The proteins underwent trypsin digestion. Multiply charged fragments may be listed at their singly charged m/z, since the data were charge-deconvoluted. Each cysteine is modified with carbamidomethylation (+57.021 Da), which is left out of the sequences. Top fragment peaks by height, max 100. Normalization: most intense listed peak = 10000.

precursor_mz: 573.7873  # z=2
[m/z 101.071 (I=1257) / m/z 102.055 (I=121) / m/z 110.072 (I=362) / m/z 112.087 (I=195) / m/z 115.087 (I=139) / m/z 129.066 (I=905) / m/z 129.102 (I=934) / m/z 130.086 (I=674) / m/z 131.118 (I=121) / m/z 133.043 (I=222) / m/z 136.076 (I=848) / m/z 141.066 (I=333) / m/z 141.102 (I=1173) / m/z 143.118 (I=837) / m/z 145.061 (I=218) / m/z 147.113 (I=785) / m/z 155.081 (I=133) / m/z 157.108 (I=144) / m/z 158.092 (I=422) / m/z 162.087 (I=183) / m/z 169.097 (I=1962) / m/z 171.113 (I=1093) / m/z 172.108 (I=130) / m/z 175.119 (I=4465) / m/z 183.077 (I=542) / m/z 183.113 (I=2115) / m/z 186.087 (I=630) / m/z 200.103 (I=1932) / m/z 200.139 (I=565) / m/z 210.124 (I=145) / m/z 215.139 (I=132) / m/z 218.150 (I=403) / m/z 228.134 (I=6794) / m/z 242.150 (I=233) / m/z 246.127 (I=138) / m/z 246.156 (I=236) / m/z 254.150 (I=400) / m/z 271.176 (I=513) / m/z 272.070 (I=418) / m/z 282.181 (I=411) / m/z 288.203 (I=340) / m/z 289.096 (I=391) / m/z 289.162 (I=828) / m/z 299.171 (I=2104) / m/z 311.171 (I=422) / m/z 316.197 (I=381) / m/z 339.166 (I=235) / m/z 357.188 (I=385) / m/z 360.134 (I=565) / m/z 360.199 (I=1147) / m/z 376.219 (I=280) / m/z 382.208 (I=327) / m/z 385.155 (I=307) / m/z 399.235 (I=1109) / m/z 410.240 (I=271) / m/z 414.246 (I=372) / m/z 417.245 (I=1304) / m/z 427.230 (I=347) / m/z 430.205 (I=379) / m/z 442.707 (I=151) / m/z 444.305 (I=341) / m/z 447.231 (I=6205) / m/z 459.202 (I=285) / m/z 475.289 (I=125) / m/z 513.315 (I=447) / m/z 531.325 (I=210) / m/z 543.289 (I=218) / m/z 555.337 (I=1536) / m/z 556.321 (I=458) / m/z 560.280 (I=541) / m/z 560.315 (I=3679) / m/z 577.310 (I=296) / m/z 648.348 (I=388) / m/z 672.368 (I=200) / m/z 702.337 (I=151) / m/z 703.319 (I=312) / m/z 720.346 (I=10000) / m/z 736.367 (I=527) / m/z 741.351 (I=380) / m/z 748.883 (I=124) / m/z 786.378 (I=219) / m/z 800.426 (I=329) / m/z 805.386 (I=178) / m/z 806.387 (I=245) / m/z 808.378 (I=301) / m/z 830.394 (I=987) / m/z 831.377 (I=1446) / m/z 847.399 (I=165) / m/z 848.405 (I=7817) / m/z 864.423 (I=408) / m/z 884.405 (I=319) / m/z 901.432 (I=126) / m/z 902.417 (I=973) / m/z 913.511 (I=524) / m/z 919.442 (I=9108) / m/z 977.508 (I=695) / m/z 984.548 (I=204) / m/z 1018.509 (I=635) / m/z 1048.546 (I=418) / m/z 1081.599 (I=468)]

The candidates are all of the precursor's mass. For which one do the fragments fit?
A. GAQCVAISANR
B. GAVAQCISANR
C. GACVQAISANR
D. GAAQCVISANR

B; GAVAQCISANR. The number of matched b and y ions is 7 for A, 13 for B, 8 for C and 8 for D.

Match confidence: 99%
Interpreted peaks:
ion	m/z
a2	101.07
imm R-NH3	112.09
b2	129.07
imm C(cam)	133.04
internal AV-CO	143.12
y1-H2O	157.11
y1-NH3	158.09
internal AV	171.11
internal AQ-CO	172.11
y1	175.12
internal AN	186.09
internal AQ	200.10
a3	200.14
b3-H2O	210.12
b3	228.13
internal AVA	242.15
a4	271.18
internal QC	289.10
y2	289.16
b4	299.17
internal AQC	360.13
y3	360.20
a5	399.24
b5	427.23
y4-NH3	430.21
y4	447.23
internal VAQC	459.20
y5-NH3	543.29
y5	560.32
y6-H2O	702.34
y6-NH3	703.32
y6	720.35
y7-H2O	830.39
y7-NH3	831.38
y7	848.41
y8-H2O	901.43
y8-NH3	902.42
y8	919.44
y9	1018.51